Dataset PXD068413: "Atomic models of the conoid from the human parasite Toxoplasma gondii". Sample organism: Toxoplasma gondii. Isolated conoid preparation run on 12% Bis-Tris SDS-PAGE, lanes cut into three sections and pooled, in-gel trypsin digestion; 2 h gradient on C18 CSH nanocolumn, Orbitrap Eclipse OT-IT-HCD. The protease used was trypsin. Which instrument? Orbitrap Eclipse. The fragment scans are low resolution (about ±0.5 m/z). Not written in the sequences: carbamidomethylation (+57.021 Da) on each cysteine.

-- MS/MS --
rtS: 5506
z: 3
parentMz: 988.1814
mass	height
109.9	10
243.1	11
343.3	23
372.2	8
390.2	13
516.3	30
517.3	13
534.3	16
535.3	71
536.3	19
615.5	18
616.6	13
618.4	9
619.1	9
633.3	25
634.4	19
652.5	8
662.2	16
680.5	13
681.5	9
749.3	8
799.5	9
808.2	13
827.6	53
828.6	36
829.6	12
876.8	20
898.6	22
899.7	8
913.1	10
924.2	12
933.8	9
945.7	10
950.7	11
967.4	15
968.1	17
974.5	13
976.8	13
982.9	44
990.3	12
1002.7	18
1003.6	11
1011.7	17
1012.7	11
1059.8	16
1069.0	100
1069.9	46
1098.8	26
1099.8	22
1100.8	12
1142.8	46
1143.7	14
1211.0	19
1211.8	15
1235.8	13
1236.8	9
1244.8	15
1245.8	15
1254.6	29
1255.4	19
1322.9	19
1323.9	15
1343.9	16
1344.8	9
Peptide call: DLNISHFPTADTSQISHSLAPDILTLR
Confidence: high
Modified residues: none; Chemical formula: C130H208N36O43; Mass error: +0.9 ppm; Cleavages seen: 12 of 26; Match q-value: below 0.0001; Protein: Dense granule protein GRA12 (TGME49_275860, S8GJ92); Protein positions: 247-273; Order not shown by the fragments: D1-N3, F7-D11, T12-I15, P21-D22, I23-R27
Ions assigned: 343.3 -> b3, 372.2 -> y3-NH3, 615.5 -> y5, 680.5 -> b6, 799.5 -> a7, 827.6 -> y7, 828.6 -> y7+i, 876.8 -> y16^2, 898.6 -> y8, 899.7 -> y8+i, 976.8 -> b18^2, 1011.7 -> y9, 1012.7 -> y9+i, 1059.8 -> b20-H2O^2 or y20-H2O^2, 1069.0 -> y20^2 or b20^2, 1098.8 -> y10, 1099.8 -> y10+i, 1211.0 -> y22^2, 1235.8 -> y11, 1236.8 -> y11+i, 1254.6 -> y23^2, 1322.9 -> y12, 1323.9 -> y12+i